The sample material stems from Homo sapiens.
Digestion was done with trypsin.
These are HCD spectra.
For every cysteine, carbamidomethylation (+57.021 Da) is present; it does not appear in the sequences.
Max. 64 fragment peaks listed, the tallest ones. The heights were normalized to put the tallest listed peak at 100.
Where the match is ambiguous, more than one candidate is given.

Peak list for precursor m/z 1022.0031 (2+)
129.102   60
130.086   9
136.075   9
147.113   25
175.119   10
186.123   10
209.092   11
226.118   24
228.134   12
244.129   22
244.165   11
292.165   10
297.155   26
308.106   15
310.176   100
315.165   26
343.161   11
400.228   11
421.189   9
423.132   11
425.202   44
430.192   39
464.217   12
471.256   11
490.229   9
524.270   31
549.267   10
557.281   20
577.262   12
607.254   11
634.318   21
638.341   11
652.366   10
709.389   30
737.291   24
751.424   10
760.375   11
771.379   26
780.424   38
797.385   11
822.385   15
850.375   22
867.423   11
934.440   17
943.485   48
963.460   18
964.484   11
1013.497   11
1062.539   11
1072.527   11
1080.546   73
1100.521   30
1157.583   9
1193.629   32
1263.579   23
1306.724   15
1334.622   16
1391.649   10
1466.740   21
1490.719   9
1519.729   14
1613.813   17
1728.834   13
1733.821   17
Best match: DKADFCIIHYAGKVDYK
Confidence: 0.99
Monoisotopic mass: 2041.9931 Da; Mass error: -0.7 ppm; Cleavages seen: 16 of 16
Ion assignments: 310.176 = y2, 1080.546 = y9, 129.102 = y1-H2O, 943.485 = y8, 425.202 = y3, 430.192 = b4, 780.424 = y7, 1193.629 = y10, 524.270 = y4, 709.389 = y6, 1100.521 = b9, 297.155 = b3-H2O, 315.165 = b3, 147.113 = y1, 226.118 = b2-H2O, 737.291 = b6, 1263.579 = b10, 850.375 = b7, 244.129 = b2, 1466.740 = y12, 963.460 = b8, 1733.821 = b15, 1613.813 = y13, 1334.622 = b11, 308.106 = internal FC, 822.385 = a7, 1306.724 = y11, 1519.729 = b13, 1728.834 = y14, 577.262 = b5, 1072.527 = a9, 867.423 = b15++, 1013.497 = parent-NH3++, 1062.539 = y9-H2O, 760.375 = b13++, 964.484 = y16++, 423.132 = internal DFC, 186.123 = internal GK, 549.267 = a5, 1391.649 = b12, 292.165 = y2-H2O, 652.366 = y5, 130.086 = y1-NH3, 421.189 = internal FCI, 136.075 = immonium Y